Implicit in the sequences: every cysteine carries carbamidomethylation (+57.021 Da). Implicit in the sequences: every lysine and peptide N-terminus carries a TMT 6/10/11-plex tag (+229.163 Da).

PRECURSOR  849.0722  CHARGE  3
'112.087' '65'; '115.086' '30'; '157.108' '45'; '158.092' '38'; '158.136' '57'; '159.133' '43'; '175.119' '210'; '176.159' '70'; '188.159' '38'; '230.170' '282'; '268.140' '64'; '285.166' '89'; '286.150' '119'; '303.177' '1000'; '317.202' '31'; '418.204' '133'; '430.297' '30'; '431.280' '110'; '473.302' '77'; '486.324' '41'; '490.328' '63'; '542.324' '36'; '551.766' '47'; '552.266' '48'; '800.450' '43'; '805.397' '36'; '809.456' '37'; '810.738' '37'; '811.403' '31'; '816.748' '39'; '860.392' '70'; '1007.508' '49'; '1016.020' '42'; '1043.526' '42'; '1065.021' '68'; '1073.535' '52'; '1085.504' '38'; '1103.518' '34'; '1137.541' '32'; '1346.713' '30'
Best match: SRS(ph)CREDQKPVMDDQR
Match confidence: confident, 99%
Runners-up: none in contention
Modified residues: phosphorylation on S3
Mass error: -1.3 ppm
Bonds covered: 6 of 15
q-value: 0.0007
Neutral mass: 2544.195 Da
Residues the ladder does not order: S3-K9, P10-D13
Fragment matches: 175.119 (y1), 303.177 (y2), 418.204 (y3), 860.392 (y7), 317.202 (b1), 473.302 (b2), 157.108 (y1-H2O), 158.092 (y1-NH3), 285.166 (y2-H2O), 286.150 (y2-NH3), 542.324 (b3-H3PO4), 551.766 (b7-H3PO4²⁺), 486.324 (internal QK), 112.087 (imm R-NH3), 230.170 (intact tag), 552.266 (b7-H3PO4²⁺ 13C)

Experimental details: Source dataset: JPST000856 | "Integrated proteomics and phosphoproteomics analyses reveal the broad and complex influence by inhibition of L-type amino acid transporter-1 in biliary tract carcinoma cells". In terms of species, the sample is from Homo sapiens. The sample: strain: KKU-213; material: biliary tract cancer cells; extract: IMAC phosphopeptide enrichment. Enzyme: trypsin. The instrument was Q Exactive.